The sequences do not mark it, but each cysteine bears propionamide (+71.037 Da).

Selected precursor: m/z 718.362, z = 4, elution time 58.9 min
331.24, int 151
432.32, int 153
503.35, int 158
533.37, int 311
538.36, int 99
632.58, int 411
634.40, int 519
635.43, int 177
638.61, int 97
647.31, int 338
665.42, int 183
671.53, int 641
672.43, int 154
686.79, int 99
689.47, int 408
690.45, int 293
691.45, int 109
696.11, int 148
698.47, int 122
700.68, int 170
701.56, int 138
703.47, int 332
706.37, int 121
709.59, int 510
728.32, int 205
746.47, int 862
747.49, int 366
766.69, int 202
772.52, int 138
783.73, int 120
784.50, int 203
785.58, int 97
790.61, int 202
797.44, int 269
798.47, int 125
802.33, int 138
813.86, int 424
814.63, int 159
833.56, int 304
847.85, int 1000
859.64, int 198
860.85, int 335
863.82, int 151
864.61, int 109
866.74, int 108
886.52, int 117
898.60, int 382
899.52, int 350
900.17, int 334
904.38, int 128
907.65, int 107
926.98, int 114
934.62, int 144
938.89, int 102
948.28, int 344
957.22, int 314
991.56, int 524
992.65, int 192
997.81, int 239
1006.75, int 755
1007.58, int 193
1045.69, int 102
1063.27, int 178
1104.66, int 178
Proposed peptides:
* ELNAQFVNVESEHSAASVVLGGEATGVR, probability 0.99
Mods: none
Backbone bonds with an ion: 11 of 27
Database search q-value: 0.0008
Precursor neutral mass: 2869.419 Da
Ion assignments:
- 331.24: y3
- 432.32: y4
- 503.35: y5
- 538.36: b5-18
- 632.58: y6
- 689.47: y7
- 703.47: b6
- 746.47: y8
- 747.49: y8+i
- 802.33: b7
- 859.64: y9
- 898.60: b8-18 or b17-18^2
- 907.65: b17^2
- 957.22: b18^2
- 1006.75: b19^2
- 1063.27: b20^2

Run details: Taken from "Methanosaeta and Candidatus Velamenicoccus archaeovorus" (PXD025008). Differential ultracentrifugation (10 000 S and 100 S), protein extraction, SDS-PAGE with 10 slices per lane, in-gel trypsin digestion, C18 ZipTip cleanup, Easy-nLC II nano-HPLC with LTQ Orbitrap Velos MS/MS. Recorded for this sample: run type: fraction series; organism: Methanosaeta and Candidatus Velamenicoccus archaeovorus (enrichment culture); material: cells; medium: methanogenic medium with limonene as carbon source; fraction: gel slice 10. Protease used: trypsin. How were the spectra acquired? On LTQ Orbitrap Velos, using CID. Expect fragment mass errors of up to 0.5 m/z.